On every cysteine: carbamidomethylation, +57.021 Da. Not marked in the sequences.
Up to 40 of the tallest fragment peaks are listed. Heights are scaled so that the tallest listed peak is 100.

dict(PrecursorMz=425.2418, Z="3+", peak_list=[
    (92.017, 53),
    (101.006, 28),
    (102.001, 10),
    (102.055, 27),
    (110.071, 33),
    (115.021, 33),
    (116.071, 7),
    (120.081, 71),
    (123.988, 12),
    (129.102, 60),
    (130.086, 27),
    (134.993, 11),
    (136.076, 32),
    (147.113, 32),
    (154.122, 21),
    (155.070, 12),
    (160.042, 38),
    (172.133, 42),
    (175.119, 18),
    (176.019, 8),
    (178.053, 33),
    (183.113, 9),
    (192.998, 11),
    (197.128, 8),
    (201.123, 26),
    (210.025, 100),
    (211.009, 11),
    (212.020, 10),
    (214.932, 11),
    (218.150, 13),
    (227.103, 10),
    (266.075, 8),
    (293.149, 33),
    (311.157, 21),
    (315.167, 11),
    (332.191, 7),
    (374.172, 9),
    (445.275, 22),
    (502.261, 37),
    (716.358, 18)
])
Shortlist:
- KPEFVDIINAK [0.99]
Modified residues: none
Error: -3.3 ppm
Intensity explained: 37%
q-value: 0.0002
From protein: Triosephosphate isomerase (TPI1, P60174)
Location: 238-248
Measured neutral mass: 1272.704 Da
Residues whose order the peaks leave open: K1-F4, V5-D6
Interpreted peaks: 120.081 [immonium F], 129.102 [y1-H2O], 502.261 [b4], 147.113 [y1], 102.055 [immonium E], 130.086 [y1-NH3], 201.123 [y2-NH3], 445.275 [y4], 716.358 [b6], 218.150 [y2], 315.167 [y3-NH3], 374.172 [int. PEF], 332.191 [y3]

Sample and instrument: In terms of species, the sample is from Homo sapiens. Sample details: material: eccrine sweat; clinical group: healthy. The digestion used trypsin. Recorded on Q Exactive Plus. Fragment peaks have been charge-reduced to 1+ wherever their charge could be determined.